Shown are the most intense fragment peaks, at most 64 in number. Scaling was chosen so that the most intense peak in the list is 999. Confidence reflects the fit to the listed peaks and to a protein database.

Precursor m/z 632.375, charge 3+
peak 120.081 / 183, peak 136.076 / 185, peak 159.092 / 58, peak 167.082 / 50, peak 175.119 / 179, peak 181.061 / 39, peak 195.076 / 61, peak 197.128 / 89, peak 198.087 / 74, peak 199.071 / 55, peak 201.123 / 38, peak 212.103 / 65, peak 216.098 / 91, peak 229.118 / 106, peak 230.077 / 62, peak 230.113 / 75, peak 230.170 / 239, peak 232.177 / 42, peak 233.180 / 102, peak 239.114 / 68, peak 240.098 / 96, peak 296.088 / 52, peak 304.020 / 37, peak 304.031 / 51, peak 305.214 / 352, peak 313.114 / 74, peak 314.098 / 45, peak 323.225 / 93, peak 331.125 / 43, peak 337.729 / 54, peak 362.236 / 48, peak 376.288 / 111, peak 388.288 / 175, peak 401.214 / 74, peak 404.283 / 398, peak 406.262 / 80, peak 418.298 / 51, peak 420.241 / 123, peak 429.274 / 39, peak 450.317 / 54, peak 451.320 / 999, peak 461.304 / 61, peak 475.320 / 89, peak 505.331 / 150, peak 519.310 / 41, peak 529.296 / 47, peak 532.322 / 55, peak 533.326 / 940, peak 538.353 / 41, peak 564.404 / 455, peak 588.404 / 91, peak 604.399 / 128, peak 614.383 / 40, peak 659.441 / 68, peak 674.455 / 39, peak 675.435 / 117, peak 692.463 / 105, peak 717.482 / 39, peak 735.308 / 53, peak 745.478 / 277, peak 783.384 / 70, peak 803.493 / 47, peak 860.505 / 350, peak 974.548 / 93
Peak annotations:
451.320 y(1) +K[TMTpro]
564.404 y(2) +L
692.463 y(3) +Q
404.283 b(1) +[TMTpro]-V
533.326 b(2) +E
745.478 b(4) +VL
860.505 b(5) +D
974.548 b(6) +N
674.455 y(3)-H2O
675.435 y(3)-NH3
803.493 y(4)-NH3
614.383 b(3)-H2O
376.288 a(1)
505.331 a(2)
604.399 a(3)
717.482 a(4)
198.087 int(NT-H2O)
201.123 int(EV-CO)
212.103 int(TQ-H2O)
216.098 int(NT)
229.118 int(EV)
230.077 int(DN)
230.113 int(TQ)
313.114 int(DNT-H2O)
331.125 int(DNT)
305.214 whole tag
Candidate sequences: {"[TMTpro]-VEVLDNTQQLK[TMTpro]": "very strong, 99%"}
Modifications: a TMTpro tag on the N-terminus and a TMTpro tag on K11 | Formula: C71[13C]14H145N17[15N]4O26 | Theoretical neutral mass: 1894.1021 Da | Bond coverage: 8 of 10 | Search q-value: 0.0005 | Measured neutral mass: 1894.103 Da | Residues the ladder does not order: V3-L4, T7-Q8

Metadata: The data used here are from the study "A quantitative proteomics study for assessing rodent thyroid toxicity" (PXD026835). The sample under study is from Rattus norvegicus. Sample conditions: strain: Wistar (RjHan:WI), male; material: liver; fraction: 2. The proteins had been digested by trypsin. Acquisition details: instrument Q Exactive HF, fragmentation HCD.